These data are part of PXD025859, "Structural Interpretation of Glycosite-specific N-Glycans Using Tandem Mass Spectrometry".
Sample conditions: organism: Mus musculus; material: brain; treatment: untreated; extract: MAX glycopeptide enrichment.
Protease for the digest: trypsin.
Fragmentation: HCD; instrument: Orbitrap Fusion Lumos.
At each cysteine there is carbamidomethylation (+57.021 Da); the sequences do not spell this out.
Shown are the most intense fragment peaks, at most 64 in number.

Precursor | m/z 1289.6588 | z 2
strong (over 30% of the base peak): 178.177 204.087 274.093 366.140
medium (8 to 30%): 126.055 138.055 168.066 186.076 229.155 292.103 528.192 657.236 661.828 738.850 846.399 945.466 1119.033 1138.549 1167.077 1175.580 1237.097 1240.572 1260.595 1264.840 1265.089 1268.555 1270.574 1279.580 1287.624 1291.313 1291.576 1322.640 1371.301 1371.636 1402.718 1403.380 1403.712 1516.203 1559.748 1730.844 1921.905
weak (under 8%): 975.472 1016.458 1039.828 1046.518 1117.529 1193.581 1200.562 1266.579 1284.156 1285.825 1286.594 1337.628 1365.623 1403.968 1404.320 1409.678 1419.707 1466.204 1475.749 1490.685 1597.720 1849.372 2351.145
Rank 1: KVEETDIVMQEVETVSQQYLPL
ID confidence: doubtful, 35%
Lower-ranked matches: -
Measured neutral mass: 2577.303 Da
Fragment annotation:
229.155: y2
2351.145: y20
1730.844: b15
1119.033: b19^2+
1175.580: b20^2+
1167.077: b20-17^2+